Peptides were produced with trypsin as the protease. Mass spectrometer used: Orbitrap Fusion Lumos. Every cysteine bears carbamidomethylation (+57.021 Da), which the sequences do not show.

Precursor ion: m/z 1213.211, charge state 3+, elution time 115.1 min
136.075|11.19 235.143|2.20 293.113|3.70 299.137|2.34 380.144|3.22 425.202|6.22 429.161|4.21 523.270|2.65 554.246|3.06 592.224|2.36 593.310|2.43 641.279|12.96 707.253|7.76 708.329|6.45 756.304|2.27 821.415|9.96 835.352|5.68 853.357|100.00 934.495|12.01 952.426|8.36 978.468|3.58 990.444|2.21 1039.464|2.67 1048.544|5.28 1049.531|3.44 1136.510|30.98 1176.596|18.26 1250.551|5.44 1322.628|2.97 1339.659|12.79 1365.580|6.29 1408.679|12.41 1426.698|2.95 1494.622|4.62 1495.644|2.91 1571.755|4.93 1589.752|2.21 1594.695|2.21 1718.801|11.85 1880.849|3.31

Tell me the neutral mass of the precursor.
From (m/z − 1.00728) × 3 we get 3636.611 Da.

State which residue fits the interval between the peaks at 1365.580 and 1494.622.
Difference 129.042, in line with glutamate (E) (residue mass 129.043).

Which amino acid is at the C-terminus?
K, lysine.

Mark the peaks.
* 425.202 = y3
* 554.246 = y4
* 641.279 = y5
* 756.304 = y6
* 853.357 = y7
* 952.426 = y8
* 1039.464 = y9
* 1136.510 = y10
* 1250.551 = y11
* 1365.580 = y12
* 1494.622 = y13
* 593.310 = b5
* 708.329 = b6
* 821.415 = b7
* 934.495 = b8
* 1048.544 = b9
* 1176.596 = b10
* 1339.659 = b11
* 1426.698 = b12
* 1589.752 = b13
* 1718.801 = b14
* 835.352 = y7-H2O
* 1322.628 = b11-NH3
* 1408.679 = b12-H2O
* 1571.755 = b13-H2O
* 293.113 = internal YE
* 299.137 = internal NPS
* 380.144 = internal SYE
* 429.161 = internal PDSE
* 592.224 = internal PDSEY
* 707.253 = internal PDSEYD
* 136.075 = Imm-Y

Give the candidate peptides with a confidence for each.
  VNELHDLLNQYSYEYYVEDNPSVPDSEYDK, 0.99